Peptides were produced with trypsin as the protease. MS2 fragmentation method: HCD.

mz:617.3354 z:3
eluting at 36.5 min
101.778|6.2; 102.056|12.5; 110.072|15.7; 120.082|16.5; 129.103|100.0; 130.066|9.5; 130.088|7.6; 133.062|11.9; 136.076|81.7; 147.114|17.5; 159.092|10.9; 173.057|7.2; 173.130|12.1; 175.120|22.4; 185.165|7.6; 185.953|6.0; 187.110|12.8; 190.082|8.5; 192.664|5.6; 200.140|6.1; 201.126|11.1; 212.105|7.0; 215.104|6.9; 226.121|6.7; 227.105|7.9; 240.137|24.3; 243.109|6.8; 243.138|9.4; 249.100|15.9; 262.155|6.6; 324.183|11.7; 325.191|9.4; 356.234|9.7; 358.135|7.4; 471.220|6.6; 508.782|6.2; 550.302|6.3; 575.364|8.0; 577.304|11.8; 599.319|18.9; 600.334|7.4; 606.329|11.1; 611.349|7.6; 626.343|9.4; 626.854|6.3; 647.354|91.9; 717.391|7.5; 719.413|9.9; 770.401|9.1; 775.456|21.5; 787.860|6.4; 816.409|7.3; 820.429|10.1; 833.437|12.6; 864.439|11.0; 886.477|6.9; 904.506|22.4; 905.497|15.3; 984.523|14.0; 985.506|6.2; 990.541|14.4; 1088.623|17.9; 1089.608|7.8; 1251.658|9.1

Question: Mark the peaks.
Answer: 175.12 y_1 +R; 550.30 y_4 +EVF; 647.35 y_5 +P; 324.18 y_5++; 775.46 y_6 +K; 904.51 y_7 +E; 1088.62 y_9 +AI; 1251.66 y_10 +Y; 626.34 y_10++; 599.32 b_5; 833.44 b_7 +YA; 886.48 y_7-H2O; 226.12 b_2-H2O; 227.11 b_2-NH3; 816.41 b_7-NH3; 471.22 int. DNQI; 102.06 immonium E; 120.08 immonium F; 136.08 immonium Y

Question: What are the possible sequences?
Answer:
1) KDNQIYAIEKPEVFR, 0.99

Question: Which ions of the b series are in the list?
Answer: b5 and b7.

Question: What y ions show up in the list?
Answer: y1, y4, y5, y6, y7, y9 and y10.